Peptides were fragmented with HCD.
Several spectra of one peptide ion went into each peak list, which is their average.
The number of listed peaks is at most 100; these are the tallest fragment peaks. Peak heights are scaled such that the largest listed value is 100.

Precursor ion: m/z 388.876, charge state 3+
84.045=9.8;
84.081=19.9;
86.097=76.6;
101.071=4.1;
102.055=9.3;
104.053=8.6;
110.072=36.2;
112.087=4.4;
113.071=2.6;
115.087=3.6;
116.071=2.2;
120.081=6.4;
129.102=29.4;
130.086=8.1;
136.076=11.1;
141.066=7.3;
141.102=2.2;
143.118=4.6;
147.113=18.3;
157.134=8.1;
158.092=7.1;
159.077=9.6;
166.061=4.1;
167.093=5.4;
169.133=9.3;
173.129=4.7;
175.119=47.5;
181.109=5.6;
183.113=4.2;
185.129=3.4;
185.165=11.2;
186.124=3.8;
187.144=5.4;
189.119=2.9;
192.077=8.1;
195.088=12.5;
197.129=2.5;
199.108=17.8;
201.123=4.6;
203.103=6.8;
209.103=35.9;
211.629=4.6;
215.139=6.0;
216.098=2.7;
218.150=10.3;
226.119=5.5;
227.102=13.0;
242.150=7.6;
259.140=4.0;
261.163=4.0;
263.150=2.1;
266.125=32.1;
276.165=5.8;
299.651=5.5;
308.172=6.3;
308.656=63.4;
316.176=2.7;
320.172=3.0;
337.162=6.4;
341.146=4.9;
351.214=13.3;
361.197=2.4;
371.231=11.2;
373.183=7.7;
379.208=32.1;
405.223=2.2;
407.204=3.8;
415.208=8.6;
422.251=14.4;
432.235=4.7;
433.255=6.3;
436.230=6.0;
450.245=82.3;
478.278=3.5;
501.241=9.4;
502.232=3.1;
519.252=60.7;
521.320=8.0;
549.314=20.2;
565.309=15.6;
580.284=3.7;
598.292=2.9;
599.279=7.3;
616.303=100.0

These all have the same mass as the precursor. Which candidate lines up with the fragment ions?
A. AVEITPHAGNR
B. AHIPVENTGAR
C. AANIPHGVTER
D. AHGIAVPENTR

D, namely AHGIAVPENTR.

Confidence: 99%
Ions assigned: 84.05 [imm. E-H2O] | 86.10 [imm. L/I] | 102.06 [imm. E] | 110.07 [imm. H] | 112.09 [imm. R-NH3] | 157.13 [internal-IA-CO] | 158.09 [y1-NH3] | 167.09 [internal-HG-CO] | 169.13 [internal-VP-CO] | 175.12 [y1] | 181.11 [a2] | 185.13 [internal-IA] | 195.09 [internal-HG] | 197.13 [internal-VP] | 199.11 [internal-PE-CO] | 209.10 [b2] | 216.10 [internal-NT] | 227.10 [internal-PE] | 242.15 [internal-GIA] | 259.14 [y2-NH3] | 266.13 [b3] | 276.17 [y2] | 299.65 [y5-H2O^2] | 308.17 [internal-HGI] | 308.66 [y5^2] | 341.15 [internal-PEN] | 351.21 [a4] | 361.20 [b4-H2O] | 373.18 [y3-NH3] | 379.21 [b4] | 422.25 [a5] | 432.24 [b5-H2O] | 450.25 [b5] | 501.24 [y4-H2O] | 519.25 [y4] | 521.32 [a6] | 549.31 [b6] | 598.29 [y5-H2O] | 599.28 [y5-NH3] | 616.30 [y5]